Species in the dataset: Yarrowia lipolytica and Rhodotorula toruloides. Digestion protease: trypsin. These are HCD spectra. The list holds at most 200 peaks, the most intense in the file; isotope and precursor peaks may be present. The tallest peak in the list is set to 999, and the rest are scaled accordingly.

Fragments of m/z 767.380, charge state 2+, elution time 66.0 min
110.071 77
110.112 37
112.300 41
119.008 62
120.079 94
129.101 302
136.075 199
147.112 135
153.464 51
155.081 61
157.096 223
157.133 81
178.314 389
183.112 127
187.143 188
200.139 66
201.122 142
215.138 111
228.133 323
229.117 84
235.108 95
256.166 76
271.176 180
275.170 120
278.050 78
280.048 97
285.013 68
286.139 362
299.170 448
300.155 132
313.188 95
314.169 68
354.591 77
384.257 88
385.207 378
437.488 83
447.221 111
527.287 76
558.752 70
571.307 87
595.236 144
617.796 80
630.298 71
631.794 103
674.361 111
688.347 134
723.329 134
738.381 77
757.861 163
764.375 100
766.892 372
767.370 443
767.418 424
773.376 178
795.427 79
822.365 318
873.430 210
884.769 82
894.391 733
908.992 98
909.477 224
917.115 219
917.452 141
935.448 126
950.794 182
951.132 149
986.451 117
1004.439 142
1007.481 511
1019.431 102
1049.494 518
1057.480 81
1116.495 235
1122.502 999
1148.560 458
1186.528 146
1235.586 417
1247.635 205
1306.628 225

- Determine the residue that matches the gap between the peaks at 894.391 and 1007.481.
  With a residue mass of 113.084, leucine or isoleucine (L/I) matches the gap of 113.090.

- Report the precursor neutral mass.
  Taking the proton mass 1.00728 off the m/z and then multiplying by 2 gives 1532.745 Da.

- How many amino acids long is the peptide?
  A total of 16 residues.

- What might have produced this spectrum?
  * AGVAIDLGNFEGDGAK, 99%

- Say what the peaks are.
  147.112 -> y1 +K; 275.170 -> y3 +GA; 447.221 -> y5 +GD; 723.329 -> y7 +FE; 894.391 -> y9 +GN; 1007.481 -> y10 +L; 1122.502 -> y11 +D; 1235.586 -> y12 +I; 1306.628 -> y13 +A; 228.133 -> b3 +AGV; 299.170 -> b4 +A; 527.287 -> b6 +ID; 129.101 -> y1-H2O; 201.122 -> y2-NH3; 200.139 -> a3; 271.176 -> a4; 286.139 -> internal DLG; 300.155 -> internal AID; 120.079 -> imm(F)